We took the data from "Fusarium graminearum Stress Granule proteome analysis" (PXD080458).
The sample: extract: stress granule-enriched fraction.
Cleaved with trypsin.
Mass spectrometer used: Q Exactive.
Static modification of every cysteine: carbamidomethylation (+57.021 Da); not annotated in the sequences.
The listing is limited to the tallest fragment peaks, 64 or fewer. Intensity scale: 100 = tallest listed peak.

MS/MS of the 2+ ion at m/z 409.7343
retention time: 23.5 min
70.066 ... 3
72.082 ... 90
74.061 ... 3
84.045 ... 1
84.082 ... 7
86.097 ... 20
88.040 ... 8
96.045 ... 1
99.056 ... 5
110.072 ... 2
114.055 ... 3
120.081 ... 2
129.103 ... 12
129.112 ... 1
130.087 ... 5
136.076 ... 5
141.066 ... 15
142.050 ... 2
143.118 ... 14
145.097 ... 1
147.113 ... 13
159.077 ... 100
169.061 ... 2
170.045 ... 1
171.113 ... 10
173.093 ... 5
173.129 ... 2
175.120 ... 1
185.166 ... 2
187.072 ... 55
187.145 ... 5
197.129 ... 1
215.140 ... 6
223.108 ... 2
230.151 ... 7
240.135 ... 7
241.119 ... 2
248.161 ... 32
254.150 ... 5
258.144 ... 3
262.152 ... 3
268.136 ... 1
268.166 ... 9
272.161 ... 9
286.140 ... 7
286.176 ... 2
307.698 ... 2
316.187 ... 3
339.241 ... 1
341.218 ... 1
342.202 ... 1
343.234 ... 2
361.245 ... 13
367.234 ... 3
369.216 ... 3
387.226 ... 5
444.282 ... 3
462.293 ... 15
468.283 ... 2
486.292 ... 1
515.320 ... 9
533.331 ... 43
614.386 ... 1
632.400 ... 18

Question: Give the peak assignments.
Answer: y1 +K = 147.113; y2 +T = 248.161; y3 +L = 361.245; y4 +T = 462.293; y5 +A = 533.331; y6 +V = 632.400; b2 +DA = 187.072; b3 +V = 286.140; y1-H2O = 129.103; y1-NH3 = 130.087; y2-H2O = 230.151; y3-H2O = 343.234; y4-H2O = 444.282; y5-H2O = 515.320; y6-H2O = 614.386; y6-H2O²⁺ = 307.698; b2-H2O = 169.061; a1 = 88.040; a2 = 159.077; a3 = 258.144; AV-CO internal = 143.118; AT-CO internal = 145.097; AV internal = 171.113; AT internal = 173.093; TL-CO internal = 187.145; TL-H2O internal = 197.129; TL internal = 215.140; VAT-H2O internal = 254.150; ATL-H2O internal = 268.166; VAT internal = 272.161; ATL internal = 286.176; TLT internal = 316.187; ATLT internal = 387.226; imm V = 72.082; imm T = 74.061; imm K-NH3 = 84.082; imm L/I = 86.097

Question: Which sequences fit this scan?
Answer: DAVATLTK
Confidence in the match: 99%

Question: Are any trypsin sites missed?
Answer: No missed cleavages.